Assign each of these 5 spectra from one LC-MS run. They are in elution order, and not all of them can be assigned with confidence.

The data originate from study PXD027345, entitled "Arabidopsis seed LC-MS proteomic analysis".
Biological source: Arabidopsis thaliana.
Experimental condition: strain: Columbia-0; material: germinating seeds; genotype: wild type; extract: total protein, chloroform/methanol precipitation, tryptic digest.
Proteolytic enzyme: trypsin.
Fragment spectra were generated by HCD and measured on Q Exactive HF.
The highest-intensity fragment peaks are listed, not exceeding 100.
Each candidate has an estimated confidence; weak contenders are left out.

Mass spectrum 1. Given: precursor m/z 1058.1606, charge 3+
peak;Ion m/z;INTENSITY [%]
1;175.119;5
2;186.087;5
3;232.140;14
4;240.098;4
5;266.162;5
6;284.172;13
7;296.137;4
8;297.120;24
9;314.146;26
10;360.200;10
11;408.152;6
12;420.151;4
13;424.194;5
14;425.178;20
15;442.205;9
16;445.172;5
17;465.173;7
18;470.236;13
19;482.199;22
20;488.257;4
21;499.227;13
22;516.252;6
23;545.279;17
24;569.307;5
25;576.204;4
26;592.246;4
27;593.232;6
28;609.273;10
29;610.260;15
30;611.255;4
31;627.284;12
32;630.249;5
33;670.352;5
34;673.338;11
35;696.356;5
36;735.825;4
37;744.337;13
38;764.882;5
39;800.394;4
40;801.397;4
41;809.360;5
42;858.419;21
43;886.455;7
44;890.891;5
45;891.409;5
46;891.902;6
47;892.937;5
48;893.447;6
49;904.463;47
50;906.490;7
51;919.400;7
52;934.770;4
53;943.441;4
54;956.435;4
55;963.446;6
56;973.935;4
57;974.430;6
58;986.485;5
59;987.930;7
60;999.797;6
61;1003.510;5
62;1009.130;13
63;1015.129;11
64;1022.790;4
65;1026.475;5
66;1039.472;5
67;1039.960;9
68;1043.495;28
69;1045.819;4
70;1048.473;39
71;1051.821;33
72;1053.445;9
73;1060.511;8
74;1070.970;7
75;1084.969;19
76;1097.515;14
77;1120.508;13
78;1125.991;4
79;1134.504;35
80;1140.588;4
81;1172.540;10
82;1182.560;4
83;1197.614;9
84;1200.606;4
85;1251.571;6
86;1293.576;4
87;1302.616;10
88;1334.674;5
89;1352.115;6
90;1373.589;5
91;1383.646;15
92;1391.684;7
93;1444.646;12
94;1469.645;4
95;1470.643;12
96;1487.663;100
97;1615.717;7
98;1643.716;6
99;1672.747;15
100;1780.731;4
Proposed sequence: YGPGYRDQDYATGQAHGHGHVPHTVGEHK selected as M+1 (very high)
Identified fragments: y2-H2O at 266.16; y2 at 284.17; y4 at 470.24; y5 at 569.31; y6 at 670.35; y13++ at 696.36; y14++ at 764.88; y15++ at 800.39; b7 at 809.36; y8-H2O at 886.46; b16++ at 890.89; y17++ at 892.94; y8 at 904.46; b17++ at 919.40; b18++ at 987.93; parent-H2O+++ at 1051.82; y20++ at 1060.51; b20++ at 1084.97; b21-NH3++ at 1125.99; b21++ at 1134.50; y10 at 1140.59; y11 at 1197.61; b23++ at 1251.57; b24-NH3++ at 1293.58; y12 at 1334.67; y13 at 1391.68; b27++ at 1444.65; a15 at 1615.72; b15 at 1643.72

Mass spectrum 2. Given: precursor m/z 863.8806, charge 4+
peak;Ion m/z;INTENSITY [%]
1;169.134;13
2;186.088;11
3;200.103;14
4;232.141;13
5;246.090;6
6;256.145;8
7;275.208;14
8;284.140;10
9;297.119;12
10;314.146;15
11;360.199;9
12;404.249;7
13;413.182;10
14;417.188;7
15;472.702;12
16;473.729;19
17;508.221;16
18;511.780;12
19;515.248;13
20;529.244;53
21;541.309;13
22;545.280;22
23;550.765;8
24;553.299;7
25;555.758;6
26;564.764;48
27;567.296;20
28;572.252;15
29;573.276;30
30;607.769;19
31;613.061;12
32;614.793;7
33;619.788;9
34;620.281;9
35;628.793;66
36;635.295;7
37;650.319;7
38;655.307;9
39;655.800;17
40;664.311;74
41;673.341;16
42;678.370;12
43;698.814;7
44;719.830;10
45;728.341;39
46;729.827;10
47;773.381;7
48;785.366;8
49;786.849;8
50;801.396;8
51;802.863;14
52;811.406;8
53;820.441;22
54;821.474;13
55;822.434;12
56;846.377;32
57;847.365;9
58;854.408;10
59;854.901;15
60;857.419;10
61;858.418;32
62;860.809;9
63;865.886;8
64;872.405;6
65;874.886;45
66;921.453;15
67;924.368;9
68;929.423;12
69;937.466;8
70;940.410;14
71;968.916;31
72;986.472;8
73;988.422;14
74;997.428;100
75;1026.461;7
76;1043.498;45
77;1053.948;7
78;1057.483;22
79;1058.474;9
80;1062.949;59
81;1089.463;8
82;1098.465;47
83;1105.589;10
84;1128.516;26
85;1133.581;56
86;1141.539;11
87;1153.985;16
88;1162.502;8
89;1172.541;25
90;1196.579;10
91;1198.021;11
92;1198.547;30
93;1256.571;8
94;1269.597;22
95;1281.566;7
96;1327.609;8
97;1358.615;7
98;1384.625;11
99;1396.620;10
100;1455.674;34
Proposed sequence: LPGHHDQSGQAQAMGGMGSGYDAGGYGGEHHEKK selected as M+1 (very high)
Identified fragments: int GQ at 186.09; int QA at 200.10; int MGG at 246.09; y2 at 275.21; y3 at 404.25; b10++ at 529.24; y4 at 541.31; b11-H2O++ at 555.76; b11++ at 564.76; b12-H2O++ at 619.79; b12-NH3++ at 620.28; b12++ at 628.79; y12++ at 635.30; b13-H2O++ at 655.31; b13-NH3++ at 655.80; b13++ at 664.31; y5 at 678.37; b14++ at 729.83; b7 at 785.37; b16++ at 786.85; y15++ at 802.86; y16++ at 846.38; y17-H2O++ at 865.89; b8 at 872.41; y17++ at 874.89; y8 at 921.45; b9 at 929.42; y18++ at 940.41; y19++ at 968.92; y20-H2O++ at 988.42; y20++ at 997.43; y21-H2O++ at 1053.95; b10 at 1057.48; y21++ at 1062.95; y22-H2O++ at 1089.46; y22++ at 1098.47; b11 at 1128.52; y10 at 1141.54; y23-NH3++ at 1153.99; y23++ at 1162.50; y24++ at 1198.02; y11 at 1198.55; b12 at 1256.57; y12 at 1269.60; b13 at 1327.61; y13 at 1384.63

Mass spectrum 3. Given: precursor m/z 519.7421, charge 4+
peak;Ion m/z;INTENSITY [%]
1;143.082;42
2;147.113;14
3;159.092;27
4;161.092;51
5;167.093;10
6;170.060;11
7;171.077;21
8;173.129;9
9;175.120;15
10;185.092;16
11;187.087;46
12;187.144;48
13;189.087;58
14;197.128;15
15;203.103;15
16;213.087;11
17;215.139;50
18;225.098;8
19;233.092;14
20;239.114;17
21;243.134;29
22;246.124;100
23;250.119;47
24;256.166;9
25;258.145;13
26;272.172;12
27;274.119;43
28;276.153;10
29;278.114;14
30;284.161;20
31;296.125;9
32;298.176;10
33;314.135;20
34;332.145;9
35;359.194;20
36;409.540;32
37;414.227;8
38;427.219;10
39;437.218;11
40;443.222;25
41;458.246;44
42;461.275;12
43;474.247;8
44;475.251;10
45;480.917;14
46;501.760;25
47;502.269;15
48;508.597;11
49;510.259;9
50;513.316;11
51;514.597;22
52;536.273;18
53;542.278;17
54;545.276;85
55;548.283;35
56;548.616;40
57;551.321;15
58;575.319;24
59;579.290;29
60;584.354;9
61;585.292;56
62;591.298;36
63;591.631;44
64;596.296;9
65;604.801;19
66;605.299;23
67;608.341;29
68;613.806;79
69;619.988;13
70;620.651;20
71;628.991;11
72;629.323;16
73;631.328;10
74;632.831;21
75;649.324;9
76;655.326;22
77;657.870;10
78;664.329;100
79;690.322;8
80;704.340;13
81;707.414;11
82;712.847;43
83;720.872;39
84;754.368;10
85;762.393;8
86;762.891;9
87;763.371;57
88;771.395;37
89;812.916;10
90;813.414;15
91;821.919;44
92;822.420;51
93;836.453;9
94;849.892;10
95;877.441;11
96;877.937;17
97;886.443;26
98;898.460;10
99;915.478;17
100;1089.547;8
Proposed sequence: SWNYTC[Carbamidomethyl]DGKQEVFK[Carbamidomethyl]EK (moderate)
Identified fragments: y1 at 147.11; immonium W at 159.09; a2 at 246.12; y2-H2O at 258.15; b2 at 274.12; y2 at 276.15; y3 at 461.28; y7-NH3++ at 474.25; y9++ at 575.32; y4 at 608.34; y10++ at 632.83; y11-NH3++ at 704.34; y5 at 707.41; y11++ at 712.85; y12-H2O++ at 754.37; y12++ at 763.37; y6 at 836.45

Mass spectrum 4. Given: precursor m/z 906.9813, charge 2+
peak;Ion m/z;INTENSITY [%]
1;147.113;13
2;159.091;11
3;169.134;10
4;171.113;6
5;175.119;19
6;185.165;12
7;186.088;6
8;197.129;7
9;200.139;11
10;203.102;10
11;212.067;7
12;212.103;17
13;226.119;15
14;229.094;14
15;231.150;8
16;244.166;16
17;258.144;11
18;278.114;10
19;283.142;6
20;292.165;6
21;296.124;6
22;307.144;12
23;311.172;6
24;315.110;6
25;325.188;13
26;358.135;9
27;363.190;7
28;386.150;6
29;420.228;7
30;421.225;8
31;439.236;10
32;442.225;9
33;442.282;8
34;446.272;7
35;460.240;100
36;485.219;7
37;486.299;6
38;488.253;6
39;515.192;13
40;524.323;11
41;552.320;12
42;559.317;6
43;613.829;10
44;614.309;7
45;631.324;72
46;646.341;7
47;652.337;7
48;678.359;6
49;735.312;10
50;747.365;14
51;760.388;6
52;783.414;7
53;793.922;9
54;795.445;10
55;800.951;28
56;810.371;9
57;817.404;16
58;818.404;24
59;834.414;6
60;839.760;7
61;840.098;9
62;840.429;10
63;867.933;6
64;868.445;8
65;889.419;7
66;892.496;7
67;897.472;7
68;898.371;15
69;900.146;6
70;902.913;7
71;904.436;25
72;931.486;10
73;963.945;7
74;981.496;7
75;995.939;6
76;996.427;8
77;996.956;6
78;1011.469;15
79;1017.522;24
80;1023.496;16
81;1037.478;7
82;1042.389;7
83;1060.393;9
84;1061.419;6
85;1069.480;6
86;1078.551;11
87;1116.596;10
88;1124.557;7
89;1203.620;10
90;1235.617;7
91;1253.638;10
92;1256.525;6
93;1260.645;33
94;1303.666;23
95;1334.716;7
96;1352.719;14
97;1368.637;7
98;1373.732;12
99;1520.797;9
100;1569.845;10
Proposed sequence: KYFIGSVLSGGGSVPSEK selected as M+1 (very high)
Identified fragments: y1 at 147.11; y2-H2O at 258.14; b2 at 292.17; y3 at 363.19; b3-H2O at 421.23; b3 at 439.24; y4-H2O at 442.23; y4 at 460.24; a4 at 524.32; b4 at 552.32; y5 at 559.32; y6 at 646.34; b6-H2O at 678.36; y8 at 760.39; b7 at 795.45; y9 at 817.40; y9 isotope at 818.40; parent-H2O++ at 897.47; y10 at 904.44; y11 at 1017.52; y12 at 1116.60; y13 at 1203.62; b13 at 1253.64; y14 at 1260.65; b14-H2O at 1334.72; b14 at 1352.72; y15 at 1373.73; y16 at 1520.80

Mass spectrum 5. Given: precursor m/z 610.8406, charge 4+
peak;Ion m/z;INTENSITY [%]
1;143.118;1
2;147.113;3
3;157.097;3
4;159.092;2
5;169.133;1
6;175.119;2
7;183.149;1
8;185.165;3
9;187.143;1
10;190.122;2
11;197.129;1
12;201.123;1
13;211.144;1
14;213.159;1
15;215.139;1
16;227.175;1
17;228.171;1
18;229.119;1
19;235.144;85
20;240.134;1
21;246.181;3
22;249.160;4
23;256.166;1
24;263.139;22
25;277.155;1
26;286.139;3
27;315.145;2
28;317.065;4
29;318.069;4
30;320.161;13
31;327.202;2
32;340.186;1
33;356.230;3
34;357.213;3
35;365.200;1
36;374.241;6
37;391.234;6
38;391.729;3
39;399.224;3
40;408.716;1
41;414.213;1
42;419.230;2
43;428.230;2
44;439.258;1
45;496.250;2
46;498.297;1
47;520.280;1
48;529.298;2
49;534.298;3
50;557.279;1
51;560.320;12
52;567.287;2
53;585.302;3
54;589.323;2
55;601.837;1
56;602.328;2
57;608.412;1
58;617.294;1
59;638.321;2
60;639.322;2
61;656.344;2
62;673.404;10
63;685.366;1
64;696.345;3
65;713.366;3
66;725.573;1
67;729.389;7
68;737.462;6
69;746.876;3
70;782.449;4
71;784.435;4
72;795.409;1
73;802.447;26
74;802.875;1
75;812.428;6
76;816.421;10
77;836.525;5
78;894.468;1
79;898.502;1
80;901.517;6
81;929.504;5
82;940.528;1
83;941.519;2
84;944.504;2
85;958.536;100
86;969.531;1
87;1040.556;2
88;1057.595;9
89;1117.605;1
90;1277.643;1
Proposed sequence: unknown